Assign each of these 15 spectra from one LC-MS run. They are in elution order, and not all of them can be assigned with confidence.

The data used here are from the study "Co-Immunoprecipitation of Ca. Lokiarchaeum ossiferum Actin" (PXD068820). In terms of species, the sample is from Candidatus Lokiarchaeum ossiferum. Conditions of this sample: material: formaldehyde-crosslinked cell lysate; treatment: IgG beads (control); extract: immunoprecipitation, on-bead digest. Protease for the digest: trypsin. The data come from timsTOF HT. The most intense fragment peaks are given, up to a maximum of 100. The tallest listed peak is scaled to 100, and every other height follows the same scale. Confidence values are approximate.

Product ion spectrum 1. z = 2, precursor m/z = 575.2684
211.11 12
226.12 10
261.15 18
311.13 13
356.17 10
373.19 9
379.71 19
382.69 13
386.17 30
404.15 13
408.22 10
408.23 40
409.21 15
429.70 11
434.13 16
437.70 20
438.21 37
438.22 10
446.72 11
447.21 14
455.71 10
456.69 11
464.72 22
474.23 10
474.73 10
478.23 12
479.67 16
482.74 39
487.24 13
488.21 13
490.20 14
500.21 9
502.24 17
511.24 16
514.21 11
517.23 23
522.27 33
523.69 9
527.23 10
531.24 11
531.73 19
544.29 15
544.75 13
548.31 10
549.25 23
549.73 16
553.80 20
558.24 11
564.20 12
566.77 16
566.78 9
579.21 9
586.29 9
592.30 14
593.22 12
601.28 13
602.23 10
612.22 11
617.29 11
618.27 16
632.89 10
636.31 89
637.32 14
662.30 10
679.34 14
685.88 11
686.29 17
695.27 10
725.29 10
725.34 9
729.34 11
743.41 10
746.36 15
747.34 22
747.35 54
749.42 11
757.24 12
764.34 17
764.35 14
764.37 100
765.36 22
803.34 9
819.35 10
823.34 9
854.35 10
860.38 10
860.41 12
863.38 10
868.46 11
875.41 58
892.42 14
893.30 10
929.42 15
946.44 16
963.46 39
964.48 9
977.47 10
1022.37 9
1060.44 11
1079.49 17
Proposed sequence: ADAQQNNFNK
Confidence in the match: 75%
Not ruled out: another sequence or form (prob. 25%)
Peak labels: y(2) = 261.15 | y(6)²⁺ = 382.69 | b(4) = 386.17 | y(3) = 408.23 | y(7)-NH3²⁺ = 438.21 | y(7)²⁺ = 446.72 | y(4) = 522.27 | y(9)-NH3²⁺ = 531.24 | y(5) = 636.31 | b(7)-NH3 = 725.29 | y(6)-NH3 = 747.34 | y(6) = 764.37 | y(7)-NH3 = 875.41 | y(7) = 892.42 | y(8)-NH3 = 946.44 | y(8) = 963.46

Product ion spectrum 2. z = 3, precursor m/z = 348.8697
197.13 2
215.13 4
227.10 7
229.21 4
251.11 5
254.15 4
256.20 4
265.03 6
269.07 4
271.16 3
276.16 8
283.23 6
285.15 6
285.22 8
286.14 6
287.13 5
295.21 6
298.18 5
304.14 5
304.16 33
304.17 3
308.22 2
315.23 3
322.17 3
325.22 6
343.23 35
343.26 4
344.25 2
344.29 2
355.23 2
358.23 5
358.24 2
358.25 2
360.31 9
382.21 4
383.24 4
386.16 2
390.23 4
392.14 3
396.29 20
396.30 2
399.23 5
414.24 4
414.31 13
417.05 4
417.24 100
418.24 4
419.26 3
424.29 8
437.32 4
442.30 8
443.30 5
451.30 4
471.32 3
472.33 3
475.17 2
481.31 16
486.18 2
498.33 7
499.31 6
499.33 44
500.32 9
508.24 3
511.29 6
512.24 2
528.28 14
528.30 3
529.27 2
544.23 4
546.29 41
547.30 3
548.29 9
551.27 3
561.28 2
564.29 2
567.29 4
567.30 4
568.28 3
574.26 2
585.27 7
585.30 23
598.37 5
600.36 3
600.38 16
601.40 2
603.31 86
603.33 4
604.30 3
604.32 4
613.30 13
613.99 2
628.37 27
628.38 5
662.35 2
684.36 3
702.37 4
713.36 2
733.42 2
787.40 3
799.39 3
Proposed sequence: K(+14.02)LSVGELER
Confidence in the match: 85%
Not ruled out: another sequence or form (prob. 15%)
Cleavages seen: 6 of 8
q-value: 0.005
Peak labels: b(2) = 256.20 | y(2)-NH3 = 287.13 | y(2) = 304.16 | a(3) = 315.23 | b(3)-H2O = 325.22 | b(3) = 343.23 | y(3)-H2O = 399.23 | a(4) = 414.31 | y(3) = 417.24 | b(4)-H2O = 424.29 | b(4) = 442.30 | a(5) = 471.32 | b(5)-H2O = 481.31 | b(5) = 499.33 | y(4)-H2O = 528.28 | y(4)-NH3 = 529.27 | y(4) = 546.29 | y(5)-H2O = 585.30 | y(5) = 603.31 | b(6) = 628.37 | y(6)-H2O = 684.36 | y(6) = 702.37

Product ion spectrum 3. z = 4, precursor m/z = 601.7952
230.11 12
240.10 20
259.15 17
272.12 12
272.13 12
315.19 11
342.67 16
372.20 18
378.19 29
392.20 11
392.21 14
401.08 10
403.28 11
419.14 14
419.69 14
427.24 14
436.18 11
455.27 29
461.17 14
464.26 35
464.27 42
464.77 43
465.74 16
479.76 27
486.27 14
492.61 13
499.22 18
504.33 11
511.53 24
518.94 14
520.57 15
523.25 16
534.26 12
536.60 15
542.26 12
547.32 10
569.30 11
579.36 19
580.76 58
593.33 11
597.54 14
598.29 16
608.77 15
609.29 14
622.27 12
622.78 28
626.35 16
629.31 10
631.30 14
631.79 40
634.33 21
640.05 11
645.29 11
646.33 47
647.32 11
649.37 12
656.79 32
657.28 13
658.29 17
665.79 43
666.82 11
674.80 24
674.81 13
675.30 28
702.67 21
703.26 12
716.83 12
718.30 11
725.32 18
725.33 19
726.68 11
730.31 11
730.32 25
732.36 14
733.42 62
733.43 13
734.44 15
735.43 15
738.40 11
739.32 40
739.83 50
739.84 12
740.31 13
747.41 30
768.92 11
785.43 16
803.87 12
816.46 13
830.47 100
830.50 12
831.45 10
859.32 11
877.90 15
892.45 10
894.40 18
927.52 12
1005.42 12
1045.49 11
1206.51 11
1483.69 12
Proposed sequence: NR(+14.02)DFVHFDDTSEPPTETVRK
Confidence in the match: 50%
Not ruled out: NRD(+14.02)FVHFDDTSEPPTETVRK (prob. 35%); another sequence or form (prob. 15%)
These differ only in where the modification sits.
Peak labels for the leading candidate: a(3) = 372.20 | b(6)²⁺ = 392.20 | internal DDTS = 419.14 | y(8)-H2O²⁺ = 455.27 | y(8)²⁺ = 464.26 | b(7)²⁺ = 465.74 | b(8)²⁺ = 523.25 | b(9)²⁺ = 580.76 | precursor-NH3⁴⁺ = 597.54 | b(10)-H2O²⁺ = 622.27 | b(10)-NH3²⁺ = 622.78 | b(5)-NH3 = 629.31 | b(10)²⁺ = 631.30 | b(5) = 646.33 | b(11)-H2O²⁺ = 665.79 | b(11)²⁺ = 674.80 | b(11)²⁺ isotope = 675.30 | b(12)-H2O²⁺ = 730.31 | y(6) = 733.42 | b(12)²⁺ = 739.32 | y(7) = 830.47 | b(15)-H2O²⁺ = 877.90 | y(8) = 927.52 | b(8) = 1045.49

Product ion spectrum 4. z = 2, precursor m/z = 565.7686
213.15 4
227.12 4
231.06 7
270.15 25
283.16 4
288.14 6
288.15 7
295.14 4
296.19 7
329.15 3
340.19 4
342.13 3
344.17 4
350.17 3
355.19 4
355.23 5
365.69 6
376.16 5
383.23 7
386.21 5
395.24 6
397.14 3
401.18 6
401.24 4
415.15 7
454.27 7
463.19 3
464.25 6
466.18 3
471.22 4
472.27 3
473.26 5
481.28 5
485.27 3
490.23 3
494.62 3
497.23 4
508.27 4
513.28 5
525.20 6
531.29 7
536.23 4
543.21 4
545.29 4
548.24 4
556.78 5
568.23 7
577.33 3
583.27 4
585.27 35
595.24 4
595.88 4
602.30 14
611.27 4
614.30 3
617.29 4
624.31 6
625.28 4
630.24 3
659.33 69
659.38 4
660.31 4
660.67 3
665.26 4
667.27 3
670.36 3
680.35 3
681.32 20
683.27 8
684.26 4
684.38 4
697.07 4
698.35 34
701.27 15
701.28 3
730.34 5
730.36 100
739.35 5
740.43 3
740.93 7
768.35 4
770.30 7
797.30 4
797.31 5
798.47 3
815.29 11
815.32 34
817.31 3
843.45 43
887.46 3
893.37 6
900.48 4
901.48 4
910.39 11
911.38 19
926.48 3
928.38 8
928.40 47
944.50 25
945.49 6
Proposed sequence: DDPSQSANLLA
Confidence in the match: 99%
Cleavages seen: 7 of 10
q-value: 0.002
Termini: one end was not made by the enzyme
Peak labels: b(2) = 231.06 | internal SANL = 386.21 | b(4)-H2O = 397.14 | internal QSAN = 401.18 | b(4) = 415.15 | internal PSQSA = 471.22 | b(5)-H2O = 525.20 | b(5) = 543.21 | internal PSQSAN = 585.27 | b(6) = 630.24 | b(7)-H2O = 683.27 | b(7)-NH3 = 684.26 | b(7) = 701.27 | b(8)-H2O = 797.31 | b(8) = 815.32 | y(9) = 900.48 | y(9) isotope = 901.48 | b(9)-H2O = 910.39 | b(9)-NH3 = 911.38 | b(9) = 928.40

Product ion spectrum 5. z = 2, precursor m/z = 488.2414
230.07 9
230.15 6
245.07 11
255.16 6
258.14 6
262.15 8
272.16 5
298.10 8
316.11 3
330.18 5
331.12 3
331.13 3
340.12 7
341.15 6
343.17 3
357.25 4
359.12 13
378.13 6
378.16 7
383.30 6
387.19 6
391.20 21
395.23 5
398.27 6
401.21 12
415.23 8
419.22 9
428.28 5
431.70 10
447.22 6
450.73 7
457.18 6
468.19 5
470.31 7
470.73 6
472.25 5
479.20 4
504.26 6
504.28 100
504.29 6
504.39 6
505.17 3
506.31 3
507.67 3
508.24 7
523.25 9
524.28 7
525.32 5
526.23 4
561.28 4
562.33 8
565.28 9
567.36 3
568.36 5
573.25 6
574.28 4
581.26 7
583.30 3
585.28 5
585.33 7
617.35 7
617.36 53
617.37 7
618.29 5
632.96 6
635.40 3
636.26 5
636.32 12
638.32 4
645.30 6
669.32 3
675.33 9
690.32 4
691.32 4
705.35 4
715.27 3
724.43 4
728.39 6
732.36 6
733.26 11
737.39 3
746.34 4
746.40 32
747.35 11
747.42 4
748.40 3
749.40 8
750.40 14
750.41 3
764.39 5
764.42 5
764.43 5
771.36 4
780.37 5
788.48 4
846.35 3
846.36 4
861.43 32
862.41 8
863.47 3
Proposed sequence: (+43.01)-ADEILESR
Confidence in the match: 85%
Not ruled out: another sequence or form (prob. 15%)
Cleavages seen: 6 of 7
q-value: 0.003
Peak labels: b(2) = 230.07 | y(2) = 262.15 | a(3) = 331.12 | b(3) = 359.12 | y(3) = 391.20 | y(4) = 504.28 | y(5) = 617.36 | y(6)-H2O = 728.39 | y(6) = 746.40 | y(7) = 861.43

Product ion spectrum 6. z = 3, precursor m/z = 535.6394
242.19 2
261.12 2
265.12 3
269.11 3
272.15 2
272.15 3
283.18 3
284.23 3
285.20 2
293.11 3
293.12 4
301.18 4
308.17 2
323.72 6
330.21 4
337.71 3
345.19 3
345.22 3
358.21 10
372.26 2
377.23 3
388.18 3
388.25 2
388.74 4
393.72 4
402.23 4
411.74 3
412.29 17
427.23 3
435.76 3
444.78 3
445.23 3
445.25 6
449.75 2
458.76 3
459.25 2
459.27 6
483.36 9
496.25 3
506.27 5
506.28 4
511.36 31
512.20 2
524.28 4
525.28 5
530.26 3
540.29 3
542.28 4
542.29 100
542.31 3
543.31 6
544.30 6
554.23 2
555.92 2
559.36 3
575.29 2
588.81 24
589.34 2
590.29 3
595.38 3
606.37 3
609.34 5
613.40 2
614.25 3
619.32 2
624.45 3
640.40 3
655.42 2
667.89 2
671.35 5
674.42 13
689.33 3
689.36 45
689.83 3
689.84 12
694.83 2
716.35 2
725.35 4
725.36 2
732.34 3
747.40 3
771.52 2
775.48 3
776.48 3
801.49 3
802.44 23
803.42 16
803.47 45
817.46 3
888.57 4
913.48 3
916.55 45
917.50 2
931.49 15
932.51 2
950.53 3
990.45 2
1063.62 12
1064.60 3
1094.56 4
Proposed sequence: no reliable match

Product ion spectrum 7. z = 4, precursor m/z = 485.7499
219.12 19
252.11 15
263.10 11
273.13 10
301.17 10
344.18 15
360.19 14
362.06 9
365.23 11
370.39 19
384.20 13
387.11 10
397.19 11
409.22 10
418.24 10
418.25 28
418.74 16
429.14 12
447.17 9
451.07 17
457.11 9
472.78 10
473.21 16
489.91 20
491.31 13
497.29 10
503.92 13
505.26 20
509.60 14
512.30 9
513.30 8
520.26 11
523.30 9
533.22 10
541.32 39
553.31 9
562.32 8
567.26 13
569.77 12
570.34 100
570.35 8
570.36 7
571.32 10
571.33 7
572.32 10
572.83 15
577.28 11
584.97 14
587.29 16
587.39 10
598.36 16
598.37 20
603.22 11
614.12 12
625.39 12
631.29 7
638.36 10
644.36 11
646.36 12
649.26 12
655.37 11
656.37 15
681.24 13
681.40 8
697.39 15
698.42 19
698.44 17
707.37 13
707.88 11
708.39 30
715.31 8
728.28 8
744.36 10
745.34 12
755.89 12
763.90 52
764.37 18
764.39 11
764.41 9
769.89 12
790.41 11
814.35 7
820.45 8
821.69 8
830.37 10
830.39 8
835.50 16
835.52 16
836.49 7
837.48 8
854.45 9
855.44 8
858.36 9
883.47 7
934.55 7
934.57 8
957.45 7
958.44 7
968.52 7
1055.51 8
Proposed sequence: NWLNCDLFVHKPINAR
Confidence in the match: 99%
Cleavages seen: 10 of 15
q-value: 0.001
Peak labels: a(2) = 273.13 | y(3) = 360.19 | internal VHK = 365.23 | b(3)-NH3 = 397.19 | y(7)²⁺ = 418.25 | b(12)³⁺ = 489.91 | internal LFVH = 497.29 | y(13)³⁺ = 509.60 | internal FVHK = 512.30 | y(9)²⁺ = 541.32 | y(5)-NH3 = 553.31 | y(5) = 570.34 | y(11)-H2O²⁺ = 646.36 | y(11)²⁺ = 655.37 | y(6)-NH3 = 681.40 | y(6) = 698.42 | b(6)-H2O = 728.28 | y(13)²⁺ = 763.90 | y(14)²⁺ = 820.45 | y(7) = 835.50 | y(8) = 934.55

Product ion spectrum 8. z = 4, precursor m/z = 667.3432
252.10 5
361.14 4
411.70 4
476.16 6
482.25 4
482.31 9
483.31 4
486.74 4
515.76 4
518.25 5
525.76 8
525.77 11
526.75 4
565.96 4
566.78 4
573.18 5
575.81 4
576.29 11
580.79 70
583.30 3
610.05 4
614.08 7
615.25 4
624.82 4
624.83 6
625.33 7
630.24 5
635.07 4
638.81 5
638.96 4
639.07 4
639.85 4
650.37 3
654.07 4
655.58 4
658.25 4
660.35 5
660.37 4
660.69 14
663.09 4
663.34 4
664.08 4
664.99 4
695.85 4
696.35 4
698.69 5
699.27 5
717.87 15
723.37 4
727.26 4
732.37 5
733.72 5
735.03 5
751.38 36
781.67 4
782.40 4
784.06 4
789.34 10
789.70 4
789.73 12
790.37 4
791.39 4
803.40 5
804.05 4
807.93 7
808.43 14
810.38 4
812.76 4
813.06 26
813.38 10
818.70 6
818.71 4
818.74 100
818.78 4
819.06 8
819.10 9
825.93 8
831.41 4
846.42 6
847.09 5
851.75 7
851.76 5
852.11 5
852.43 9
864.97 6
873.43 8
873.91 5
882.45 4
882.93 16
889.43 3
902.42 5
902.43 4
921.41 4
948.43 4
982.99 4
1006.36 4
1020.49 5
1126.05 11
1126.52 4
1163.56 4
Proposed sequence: LVSN(+0.98)GTDNHLILIDMRPDGLTGEGK
Confidence in the match: 35%
Not ruled out: LVSNGTDN(+0.98)HLILIDMRPDGLTGEGK (prob. 10%); another sequence or form (prob. 55%)
These differ only in where the modification sits.
Peak labels for the leading candidate: b(10)²⁺ = 526.75 | y(11)²⁺ = 580.79 | b(11)²⁺ = 583.30 | y(24)⁴⁺ = 639.07 | b(12)²⁺ = 639.85 | y(18)³⁺ = 660.35 | precursor-NH3⁴⁺ = 663.09 | precursor-NH3⁴⁺ isotope = 663.34 | y(19)³⁺ = 698.69 | y(20)³⁺ = 732.37 | y(14)²⁺ = 751.38 | y(22)³⁺ = 789.73 | y(15)²⁺ = 807.93 | y(15)²⁺ isotope = 808.43 | y(23)³⁺ = 818.74 | y(24)³⁺ = 851.76 | y(9) = 873.43 | b(9)-H2O = 921.41

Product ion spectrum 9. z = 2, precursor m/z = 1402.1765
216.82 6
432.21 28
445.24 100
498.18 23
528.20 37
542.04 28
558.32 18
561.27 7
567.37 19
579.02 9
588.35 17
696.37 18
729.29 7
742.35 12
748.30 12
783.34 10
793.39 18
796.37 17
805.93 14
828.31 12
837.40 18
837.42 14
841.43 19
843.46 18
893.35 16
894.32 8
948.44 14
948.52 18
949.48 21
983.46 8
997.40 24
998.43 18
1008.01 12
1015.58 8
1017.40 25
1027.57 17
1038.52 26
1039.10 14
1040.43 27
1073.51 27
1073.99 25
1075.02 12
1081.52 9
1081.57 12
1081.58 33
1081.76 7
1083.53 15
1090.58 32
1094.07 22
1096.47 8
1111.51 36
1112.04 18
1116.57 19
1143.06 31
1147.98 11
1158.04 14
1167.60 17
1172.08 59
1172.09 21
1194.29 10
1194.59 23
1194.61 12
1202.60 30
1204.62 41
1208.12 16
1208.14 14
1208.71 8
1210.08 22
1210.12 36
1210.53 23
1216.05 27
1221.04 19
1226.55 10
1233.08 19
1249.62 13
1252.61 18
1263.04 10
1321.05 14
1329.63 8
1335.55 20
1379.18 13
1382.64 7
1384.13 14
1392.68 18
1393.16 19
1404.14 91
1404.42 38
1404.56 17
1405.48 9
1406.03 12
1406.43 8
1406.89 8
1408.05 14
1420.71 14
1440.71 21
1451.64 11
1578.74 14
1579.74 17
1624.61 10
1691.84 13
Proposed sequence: WNDPENEIIIGTGPVC(+57.02)GITQYPGSGK as its M+1 isotope
Confidence in the match: 40%
Not ruled out: another sequence or form (prob. 60%)
Peak labels: y(5) = 445.24 | y(8) = 837.42 | b(8) = 998.43 | b(9) = 1111.51 | b(12) = 1382.64 | precursor-H2O²⁺ = 1392.68 | precursor-NH3²⁺ = 1393.16 | y(14) = 1420.71 | y(16) = 1578.74 | y(16) isotope = 1579.74 | y(17) = 1691.84

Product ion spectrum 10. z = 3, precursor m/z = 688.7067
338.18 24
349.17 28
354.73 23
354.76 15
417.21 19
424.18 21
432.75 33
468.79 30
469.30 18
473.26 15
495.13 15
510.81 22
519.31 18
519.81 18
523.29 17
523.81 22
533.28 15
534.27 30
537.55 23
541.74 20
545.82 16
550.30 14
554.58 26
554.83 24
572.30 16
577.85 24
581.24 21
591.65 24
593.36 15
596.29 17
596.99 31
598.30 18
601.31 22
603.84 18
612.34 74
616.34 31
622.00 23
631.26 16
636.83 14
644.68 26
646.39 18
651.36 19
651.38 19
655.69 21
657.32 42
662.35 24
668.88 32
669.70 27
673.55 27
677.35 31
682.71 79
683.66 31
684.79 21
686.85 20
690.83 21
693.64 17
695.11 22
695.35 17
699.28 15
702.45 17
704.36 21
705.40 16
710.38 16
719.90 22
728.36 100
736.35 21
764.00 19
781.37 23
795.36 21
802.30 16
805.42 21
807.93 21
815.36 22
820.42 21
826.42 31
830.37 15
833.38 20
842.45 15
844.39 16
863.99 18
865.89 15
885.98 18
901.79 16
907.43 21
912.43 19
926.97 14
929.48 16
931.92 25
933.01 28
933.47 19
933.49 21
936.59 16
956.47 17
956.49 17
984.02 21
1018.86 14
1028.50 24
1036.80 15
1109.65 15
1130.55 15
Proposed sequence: VTHIK(+14.02)VPFTADLATFDFK
Confidence in the match: 85%
Not ruled out: another sequence or form (prob. 15%)
Cleavages seen: 10 of 17
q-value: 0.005
Peak labels: b(3) = 338.18 | internal PFTA = 417.21 | b(8)²⁺ = 468.79 | b(9)²⁺ = 519.31 | b(9)²⁺ isotope = 519.81 | b(10)-H2O²⁺ = 545.82 | b(10)²⁺ = 554.83 | b(11)-NH3²⁺ = 603.84 | b(11)²⁺ = 612.34 | y(16)³⁺ = 622.00 | y(5) = 657.32 | b(12)²⁺ = 668.88 | precursor-H2O³⁺ = 682.71 | y(12)²⁺ = 686.85 | y(6) = 728.36 | y(15)²⁺ = 863.99 | b(16)²⁺ = 885.98 | y(8) = 956.47

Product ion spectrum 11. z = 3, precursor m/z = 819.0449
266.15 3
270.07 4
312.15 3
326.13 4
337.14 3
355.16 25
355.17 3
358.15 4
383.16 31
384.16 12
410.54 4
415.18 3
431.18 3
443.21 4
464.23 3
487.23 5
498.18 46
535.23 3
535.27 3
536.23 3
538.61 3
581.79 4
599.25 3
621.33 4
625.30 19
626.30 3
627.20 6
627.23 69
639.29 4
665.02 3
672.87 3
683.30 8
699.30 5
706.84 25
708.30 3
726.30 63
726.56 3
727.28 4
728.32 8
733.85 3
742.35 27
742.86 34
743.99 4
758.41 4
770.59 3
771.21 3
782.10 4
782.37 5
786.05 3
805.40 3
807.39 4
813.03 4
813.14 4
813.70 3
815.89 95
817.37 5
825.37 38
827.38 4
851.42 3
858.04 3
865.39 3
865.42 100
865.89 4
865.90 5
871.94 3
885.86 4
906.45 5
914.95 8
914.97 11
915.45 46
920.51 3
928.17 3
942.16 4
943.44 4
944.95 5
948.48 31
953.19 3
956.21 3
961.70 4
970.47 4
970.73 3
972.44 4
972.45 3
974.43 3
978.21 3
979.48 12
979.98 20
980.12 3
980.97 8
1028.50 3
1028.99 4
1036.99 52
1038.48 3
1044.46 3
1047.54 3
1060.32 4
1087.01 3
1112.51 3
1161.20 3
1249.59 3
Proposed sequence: DN(-17.03)GIDEVVFAYSDVPHAEVMHK
Confidence in the match: 70%
Not ruled out: another sequence or form (prob. 30%)
Peak labels: b(3) = 270.07 | internal DVP = 312.15 | b(4) = 383.16 | internal GIDE = 415.18 | internal DEVV = 443.21 | b(5) = 498.18 | y(10)²⁺ = 581.79 | y(11)²⁺ = 625.30 | y(5)-NH3 = 626.30 | b(6) = 627.23 | y(12)²⁺ = 706.84 | b(7) = 726.30 | y(13)-NH3²⁺ = 733.85 | y(13)²⁺ = 742.35 | y(13)²⁺ isotope = 742.86 | y(14)²⁺ = 815.89 | b(8) = 825.37 | y(7) = 851.42 | y(15)²⁺ = 865.42 | y(16)-NH3²⁺ = 906.45 | y(8) = 948.48 | y(17)-H2O²⁺ = 970.47 | b(9) = 972.44 | y(17)²⁺ = 979.48 | y(17)²⁺ isotope = 979.98 | y(18)²⁺ = 1036.99 | y(9) = 1047.54 | y(11) = 1249.59

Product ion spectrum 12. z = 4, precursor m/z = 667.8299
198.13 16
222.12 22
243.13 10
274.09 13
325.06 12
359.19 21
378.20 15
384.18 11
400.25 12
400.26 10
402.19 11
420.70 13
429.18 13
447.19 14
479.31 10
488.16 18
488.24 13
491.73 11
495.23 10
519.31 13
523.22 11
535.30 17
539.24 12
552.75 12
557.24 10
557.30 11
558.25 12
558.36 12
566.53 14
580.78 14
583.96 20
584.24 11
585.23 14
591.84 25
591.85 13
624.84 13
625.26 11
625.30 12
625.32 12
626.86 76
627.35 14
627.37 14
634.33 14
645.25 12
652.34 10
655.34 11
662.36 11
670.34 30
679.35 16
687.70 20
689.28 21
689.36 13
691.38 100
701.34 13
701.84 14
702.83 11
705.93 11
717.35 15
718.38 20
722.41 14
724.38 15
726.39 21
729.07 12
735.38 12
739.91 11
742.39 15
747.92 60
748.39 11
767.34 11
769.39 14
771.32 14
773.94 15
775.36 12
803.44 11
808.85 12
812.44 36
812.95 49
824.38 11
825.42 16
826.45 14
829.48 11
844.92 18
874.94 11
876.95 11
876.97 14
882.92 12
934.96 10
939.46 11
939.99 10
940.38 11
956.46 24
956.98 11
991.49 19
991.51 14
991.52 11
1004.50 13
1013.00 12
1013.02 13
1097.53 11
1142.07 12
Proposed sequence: EMSVPVIYTVFSNTHHYFDRPK as its M+1 isotope
Confidence in the match: 90%
Cleavages seen: 8 of 21
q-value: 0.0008
Peak labels: y(3) = 400.26 | b(4)-H2O = 429.18 | b(4) = 447.19 | b(6)-H2O = 625.30 | y(5) = 662.36 | y(11)²⁺ = 701.34 | y(11)²⁺ isotope = 701.84 | y(6) = 825.42 | b(15)-NH3²⁺ = 844.92 | y(14)²⁺ = 874.94 | y(15)²⁺ = 956.46 | y(16)-NH3²⁺ = 1004.50 | y(16)²⁺ = 1013.00

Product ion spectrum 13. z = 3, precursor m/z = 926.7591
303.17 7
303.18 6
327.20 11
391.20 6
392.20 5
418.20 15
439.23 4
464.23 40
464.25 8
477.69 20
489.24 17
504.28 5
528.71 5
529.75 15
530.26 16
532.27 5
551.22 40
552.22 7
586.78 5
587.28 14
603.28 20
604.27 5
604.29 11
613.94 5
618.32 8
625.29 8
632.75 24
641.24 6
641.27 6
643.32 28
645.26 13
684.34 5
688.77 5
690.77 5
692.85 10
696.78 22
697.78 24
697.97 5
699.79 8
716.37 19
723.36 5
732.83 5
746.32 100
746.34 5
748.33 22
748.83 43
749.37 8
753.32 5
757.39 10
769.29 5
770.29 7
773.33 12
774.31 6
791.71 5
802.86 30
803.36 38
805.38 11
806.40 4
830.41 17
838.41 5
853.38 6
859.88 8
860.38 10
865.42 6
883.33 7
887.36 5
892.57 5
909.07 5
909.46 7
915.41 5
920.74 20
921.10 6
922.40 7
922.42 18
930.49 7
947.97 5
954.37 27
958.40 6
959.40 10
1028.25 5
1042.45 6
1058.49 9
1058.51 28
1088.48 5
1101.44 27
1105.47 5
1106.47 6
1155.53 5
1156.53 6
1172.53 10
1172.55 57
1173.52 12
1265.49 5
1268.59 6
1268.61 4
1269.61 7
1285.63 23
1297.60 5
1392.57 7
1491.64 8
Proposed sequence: VSTN(+0.98)SDM(+15.99)SLGTVANPDDQTSGKHEIR as its M+2 isotope
Confidence in the match: 25%
Not ruled out: VSTNSDM(+15.99)SLGTVANPDDQTSGKHEIR as its M+3 isotope (prob. 5%); another sequence or form (prob. 70%)
Either deamidation, or the instrument picked a heavier isotope.
Peak labels for the leading candidate: y(8)²⁺ = 464.25 | y(11)²⁺ = 643.32 | y(11)-NH3 = 1268.59 | y(11) = 1285.63 | b(15) = 1491.64

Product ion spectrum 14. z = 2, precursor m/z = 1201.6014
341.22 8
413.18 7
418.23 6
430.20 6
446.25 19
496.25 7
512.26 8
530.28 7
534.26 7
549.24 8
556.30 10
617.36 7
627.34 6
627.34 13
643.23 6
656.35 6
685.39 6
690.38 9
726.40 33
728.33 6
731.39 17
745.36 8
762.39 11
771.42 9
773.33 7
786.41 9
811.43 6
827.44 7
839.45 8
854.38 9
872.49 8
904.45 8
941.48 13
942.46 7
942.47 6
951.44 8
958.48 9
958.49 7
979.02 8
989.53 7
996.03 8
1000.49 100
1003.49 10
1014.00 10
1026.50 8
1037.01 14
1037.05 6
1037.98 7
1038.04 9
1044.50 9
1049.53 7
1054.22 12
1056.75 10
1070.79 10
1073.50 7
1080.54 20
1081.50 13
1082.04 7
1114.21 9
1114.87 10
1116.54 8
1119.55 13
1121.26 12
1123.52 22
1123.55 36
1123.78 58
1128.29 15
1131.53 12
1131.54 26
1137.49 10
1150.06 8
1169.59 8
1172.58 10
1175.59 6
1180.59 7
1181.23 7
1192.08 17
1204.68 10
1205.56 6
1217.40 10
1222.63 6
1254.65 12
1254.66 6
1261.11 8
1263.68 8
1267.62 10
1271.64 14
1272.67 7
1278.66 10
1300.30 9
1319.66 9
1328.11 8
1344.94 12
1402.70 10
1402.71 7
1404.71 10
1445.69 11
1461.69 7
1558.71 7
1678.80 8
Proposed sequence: ELSPSLVTMDVVMPGDN(+0.98)GIEAVK
Confidence in the match: 85%
Not ruled out: another sequence or form (prob. 15%)
Cleavages seen: 12 of 22
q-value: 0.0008
Peak labels: y(4) = 446.25 | b(5)-H2O = 496.25 | b(6) = 627.34 | b(7) = 726.40 | y(7) = 731.39 | b(8) = 827.44 | b(9) = 958.49 | y(10) = 1000.49 | y(20)²⁺ = 1037.01 | b(10) = 1073.50 | y(21)²⁺ = 1080.54 | y(11) = 1131.54 | b(11) = 1172.58 | b(12) = 1271.64 | b(13) = 1402.70 | y(15)-NH3 = 1558.71

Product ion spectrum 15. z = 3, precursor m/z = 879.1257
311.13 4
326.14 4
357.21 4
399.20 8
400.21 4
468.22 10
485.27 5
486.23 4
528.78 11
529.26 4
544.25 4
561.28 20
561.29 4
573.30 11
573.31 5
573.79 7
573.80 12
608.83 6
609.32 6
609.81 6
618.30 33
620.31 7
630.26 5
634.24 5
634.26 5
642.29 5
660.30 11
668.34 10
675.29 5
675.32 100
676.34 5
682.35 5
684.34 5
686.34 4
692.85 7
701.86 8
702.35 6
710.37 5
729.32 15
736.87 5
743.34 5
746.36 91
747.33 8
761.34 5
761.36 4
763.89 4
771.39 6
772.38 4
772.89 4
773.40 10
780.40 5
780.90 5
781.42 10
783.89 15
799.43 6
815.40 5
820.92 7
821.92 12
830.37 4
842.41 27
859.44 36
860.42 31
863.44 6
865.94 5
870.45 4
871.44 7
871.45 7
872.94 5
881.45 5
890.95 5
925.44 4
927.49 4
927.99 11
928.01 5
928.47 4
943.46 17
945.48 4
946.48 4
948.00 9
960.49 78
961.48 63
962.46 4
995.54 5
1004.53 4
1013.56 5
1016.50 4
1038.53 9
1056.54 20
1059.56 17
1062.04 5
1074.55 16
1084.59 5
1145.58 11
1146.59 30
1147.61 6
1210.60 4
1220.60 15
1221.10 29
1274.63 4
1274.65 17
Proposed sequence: NISRSILASM(+15.99)QTPAVGEAGKTGSWR as its M+2 isotope
Confidence in the match: 55%
Not ruled out: another sequence or form (prob. 45%)
Peak labels: b(11)²⁺ = 609.32 | y(12)²⁺ = 609.81 | y(15)-H2O²⁺ = 763.89 | y(15)²⁺ = 772.89 | y(7)-H2O = 773.40 | y(18)²⁺ = 925.44 | y(20)²⁺ = 1038.53 | b(21)-NH3²⁺ = 1056.54 | b(24)-H2O²⁺ = 1221.10